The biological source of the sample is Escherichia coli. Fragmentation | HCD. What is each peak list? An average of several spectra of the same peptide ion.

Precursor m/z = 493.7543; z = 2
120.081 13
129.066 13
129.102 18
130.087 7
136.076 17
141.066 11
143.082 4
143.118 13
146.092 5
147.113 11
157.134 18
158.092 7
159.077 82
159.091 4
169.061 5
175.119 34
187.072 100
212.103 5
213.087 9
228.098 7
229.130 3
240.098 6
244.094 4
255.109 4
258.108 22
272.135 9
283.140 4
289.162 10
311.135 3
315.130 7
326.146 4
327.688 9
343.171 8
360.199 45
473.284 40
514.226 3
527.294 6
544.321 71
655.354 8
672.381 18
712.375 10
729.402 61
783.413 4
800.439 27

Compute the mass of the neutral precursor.
The calculation (m/z − 1.00728) × 2 returns 985.494 Da.

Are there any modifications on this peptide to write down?
No.

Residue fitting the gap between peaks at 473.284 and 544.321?
The spacing comes out at 71.037. That corresponds to alanine (A), residue mass 71.037.

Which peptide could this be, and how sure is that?
DAAGQAIANR
Match confidence: 0.99

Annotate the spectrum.
175.119 [y1], 289.162 [y2], 360.199 [y3], 473.284 [y4], 544.321 [y5], 672.381 [y6], 729.402 [y7], 800.439 [y8], 187.072 [b2], 258.108 [b3], 315.130 [b4], 514.226 [b6], 158.092 [y1-NH3], 272.135 [y2-NH3], 343.171 [y3-NH3], 527.294 [y5-NH3], 655.354 [y6-NH3], 712.375 [y7-NH3], 783.413 [y8-NH3], 169.061 [b2-H2O], 240.098 [b3-H2O], 159.077 [a2], 129.066 [int(AG)], 143.082 [int(AA)]

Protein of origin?
Flagellin (fliC, P04949), residues 44 to 53.

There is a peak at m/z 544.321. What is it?
m/z 544.321 is labelled y5, which refers to the last 5 residues (AIANR), charge 1+.

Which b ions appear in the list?
b2, b3, b4 and b6.